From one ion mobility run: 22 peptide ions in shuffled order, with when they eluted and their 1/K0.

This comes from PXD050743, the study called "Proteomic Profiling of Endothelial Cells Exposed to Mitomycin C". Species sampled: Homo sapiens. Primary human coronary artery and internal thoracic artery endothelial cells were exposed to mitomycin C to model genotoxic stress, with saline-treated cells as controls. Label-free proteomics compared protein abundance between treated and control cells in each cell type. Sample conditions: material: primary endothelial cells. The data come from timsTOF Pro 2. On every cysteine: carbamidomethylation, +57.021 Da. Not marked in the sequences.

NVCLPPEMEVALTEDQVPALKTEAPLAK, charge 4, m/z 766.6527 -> 1/K0 1.015, RT 55.6 min
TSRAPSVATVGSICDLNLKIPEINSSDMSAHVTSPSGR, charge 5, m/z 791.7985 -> 1/K0 1.032, RT 49.4 min
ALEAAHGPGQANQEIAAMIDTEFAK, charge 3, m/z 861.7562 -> 1/K0 1.086, RT 50.3 min
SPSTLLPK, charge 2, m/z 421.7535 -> 1/K0 0.785, RT 18.3 min
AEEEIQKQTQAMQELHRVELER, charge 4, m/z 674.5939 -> 1/K0 0.915, RT 27.3 min
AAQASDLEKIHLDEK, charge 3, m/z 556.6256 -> 1/K0 0.835, RT 19.5 min
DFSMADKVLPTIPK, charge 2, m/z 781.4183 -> 1/K0 1.041, RT 45.5 min
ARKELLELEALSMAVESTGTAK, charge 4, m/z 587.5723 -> 1/K0 0.901, RT 50.6 min
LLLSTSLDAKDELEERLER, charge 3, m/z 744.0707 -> 1/K0 0.995, RT 42.6 min
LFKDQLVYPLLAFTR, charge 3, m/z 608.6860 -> 1/K0 0.844, RT 59.3 min
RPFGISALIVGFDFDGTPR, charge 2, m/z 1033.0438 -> 1/K0 1.192, RT 60.4 min
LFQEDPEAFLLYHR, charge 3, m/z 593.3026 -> 1/K0 0.885, RT 49.5 min
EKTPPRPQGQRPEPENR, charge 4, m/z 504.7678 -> 1/K0 0.872, RT 6.4 min
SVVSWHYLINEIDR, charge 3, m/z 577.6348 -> 1/K0 0.802, RT 50.3 min
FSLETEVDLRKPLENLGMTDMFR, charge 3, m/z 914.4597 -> 1/K0 1.049, RT 58.2 min
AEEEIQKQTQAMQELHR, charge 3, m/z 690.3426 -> 1/K0 0.938, RT 17.3 min
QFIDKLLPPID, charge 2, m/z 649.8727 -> 1/K0 0.922, RT 53.4 min
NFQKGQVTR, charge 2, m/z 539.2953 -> 1/K0 0.864, RT 6.6 min
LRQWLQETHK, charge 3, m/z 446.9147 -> 1/K0 0.724, RT 12.3 min
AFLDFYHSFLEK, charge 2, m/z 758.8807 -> 1/K0 1.053, RT 54.9 min
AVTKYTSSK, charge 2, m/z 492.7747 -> 1/K0 0.822, RT 5.7 min
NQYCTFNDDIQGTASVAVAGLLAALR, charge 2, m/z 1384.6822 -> 1/K0 1.358, RT 63.7 min